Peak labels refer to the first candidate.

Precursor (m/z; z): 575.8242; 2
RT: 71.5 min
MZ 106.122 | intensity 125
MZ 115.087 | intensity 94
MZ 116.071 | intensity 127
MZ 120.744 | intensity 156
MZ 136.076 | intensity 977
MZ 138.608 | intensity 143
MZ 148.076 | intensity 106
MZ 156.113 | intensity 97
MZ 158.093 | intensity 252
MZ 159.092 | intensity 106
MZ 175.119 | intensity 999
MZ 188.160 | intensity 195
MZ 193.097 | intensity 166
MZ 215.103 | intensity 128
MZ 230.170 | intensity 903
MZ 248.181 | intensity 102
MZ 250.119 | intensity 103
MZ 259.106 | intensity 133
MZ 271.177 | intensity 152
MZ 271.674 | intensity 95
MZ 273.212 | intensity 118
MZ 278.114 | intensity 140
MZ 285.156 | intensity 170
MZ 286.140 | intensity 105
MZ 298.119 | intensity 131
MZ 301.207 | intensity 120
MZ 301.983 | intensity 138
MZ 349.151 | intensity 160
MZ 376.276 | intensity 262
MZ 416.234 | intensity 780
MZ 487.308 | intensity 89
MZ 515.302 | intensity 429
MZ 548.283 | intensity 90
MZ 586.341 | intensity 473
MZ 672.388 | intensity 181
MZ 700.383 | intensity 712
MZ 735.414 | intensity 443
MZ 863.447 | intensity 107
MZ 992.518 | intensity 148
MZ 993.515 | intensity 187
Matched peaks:
175.119	y1
735.414	y6
301.207	b1
416.234	b2
515.302	b3
586.341	b4
700.383	b5
863.447	b6
158.093	y1-NH3
271.177	y2-NH3
548.283	y4-NH3
273.212	a1
487.308	a3
672.388	a5
215.103	int DV
250.119	int NY-CO
278.114	int NY
285.156	int VAN
286.140	int DVA
349.151	int ANY
136.076	Imm-Y
230.170	whole tag
Proposed sequence: (+229.16)-ADVANYLR, probability 99%
PTMs: a TMT 6/10/11-plex tag on the N-terminus; Chemical formula: C48[13C]4H84N13[15N]O15; Calculated mass: 1149.6345 Da; Error: -0.6 ppm; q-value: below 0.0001; Source protein: Serine/threonine-protein kinase ATM (tefu, Q5EAK6); Protein's organism: Drosophila melanogaster

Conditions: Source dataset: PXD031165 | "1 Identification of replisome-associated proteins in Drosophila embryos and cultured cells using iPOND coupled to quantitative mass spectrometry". Sample origin: Drosophila melanogaster. Sample conditions: material: whole embryos; time: 3-5 h after egg laying (post-MZT); extract: iPOND streptavidin pull-down of EdU-labelled nascent chromatin; multiplexed conditions: EdU pulse and thymidine chase replicates. Protein cleavage by trypsin. Ion dissociation was performed by HCD.